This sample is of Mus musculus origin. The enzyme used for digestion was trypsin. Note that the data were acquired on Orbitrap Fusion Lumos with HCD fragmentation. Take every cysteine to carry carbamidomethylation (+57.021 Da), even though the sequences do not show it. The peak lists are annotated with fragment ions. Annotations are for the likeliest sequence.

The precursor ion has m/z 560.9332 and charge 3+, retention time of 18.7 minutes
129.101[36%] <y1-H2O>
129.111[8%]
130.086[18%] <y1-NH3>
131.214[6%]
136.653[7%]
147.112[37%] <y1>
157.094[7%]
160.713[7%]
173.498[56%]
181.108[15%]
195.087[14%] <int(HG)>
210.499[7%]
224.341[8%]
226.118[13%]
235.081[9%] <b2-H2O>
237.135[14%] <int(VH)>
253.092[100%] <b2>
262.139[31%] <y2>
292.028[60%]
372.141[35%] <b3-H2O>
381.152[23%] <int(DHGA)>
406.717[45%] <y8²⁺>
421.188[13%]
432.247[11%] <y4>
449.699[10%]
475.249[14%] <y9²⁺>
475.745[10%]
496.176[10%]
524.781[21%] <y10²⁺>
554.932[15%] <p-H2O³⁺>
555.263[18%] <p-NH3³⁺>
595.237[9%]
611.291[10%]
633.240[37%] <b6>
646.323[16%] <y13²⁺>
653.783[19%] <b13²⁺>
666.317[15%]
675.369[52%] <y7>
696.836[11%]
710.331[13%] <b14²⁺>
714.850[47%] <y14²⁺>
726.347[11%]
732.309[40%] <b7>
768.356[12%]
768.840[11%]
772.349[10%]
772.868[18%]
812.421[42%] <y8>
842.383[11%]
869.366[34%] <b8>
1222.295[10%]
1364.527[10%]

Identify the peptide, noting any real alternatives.
1) HDHGADVHHGSVGLDK 0.99

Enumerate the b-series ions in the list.
b2, b6, b7, b8, b13 and b14.

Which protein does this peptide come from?
Multiple coagulation factor deficiency protein 2 homolog (Mcfd2, Q8K5B2), residues 27 to 42.

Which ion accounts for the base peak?
The signal at m/z 253.092 corresponds to b2, namely the first 2 residues (HD), charge 1+.

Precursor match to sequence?
The error is +0.8 ppm relative to the theoretical m/z of 560.9328.